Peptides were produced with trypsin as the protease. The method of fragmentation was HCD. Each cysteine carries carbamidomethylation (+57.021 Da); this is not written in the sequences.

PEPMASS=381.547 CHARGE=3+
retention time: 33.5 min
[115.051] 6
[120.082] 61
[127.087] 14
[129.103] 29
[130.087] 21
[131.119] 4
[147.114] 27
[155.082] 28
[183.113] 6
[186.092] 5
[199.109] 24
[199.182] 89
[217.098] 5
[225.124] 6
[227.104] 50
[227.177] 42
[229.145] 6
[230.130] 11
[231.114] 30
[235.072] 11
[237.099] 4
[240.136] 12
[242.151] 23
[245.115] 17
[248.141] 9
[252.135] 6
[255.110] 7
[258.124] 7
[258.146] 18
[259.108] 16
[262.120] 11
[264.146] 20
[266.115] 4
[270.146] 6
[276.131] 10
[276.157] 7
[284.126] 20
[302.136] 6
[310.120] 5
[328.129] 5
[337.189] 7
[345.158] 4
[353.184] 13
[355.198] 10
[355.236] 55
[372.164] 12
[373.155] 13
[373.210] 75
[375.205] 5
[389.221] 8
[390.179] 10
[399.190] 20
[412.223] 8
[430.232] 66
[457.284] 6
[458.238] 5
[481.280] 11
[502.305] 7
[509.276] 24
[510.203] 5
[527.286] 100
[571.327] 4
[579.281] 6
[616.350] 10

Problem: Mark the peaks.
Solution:
y1 +K 147.114
y2 +E 276.157
y3 +P 373.210
y4 +G 430.232
y5 +P 527.286
y5++ 264.146
b2 +II 227.177
b3 +Q 355.236
b4 +F 502.305
b5 +N 616.350
y1-H2O 129.103
y1-NH3 130.087
y2-H2O 258.146
y3-H2O 355.198
y4-H2O 412.223
y5-H2O 509.276
a2 199.182
PG-CO internal 127.087
PG internal 155.082
PE-CO internal 199.109
PE internal 227.104
IQ internal 242.151
PGP internal 252.135
FN internal 262.120
GPE-H2O internal 266.115
GPE internal 284.126
IQF internal 389.221
QFN internal 390.179
Imm-F 120.082

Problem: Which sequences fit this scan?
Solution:
#1 IIQFNPGPEK, 99%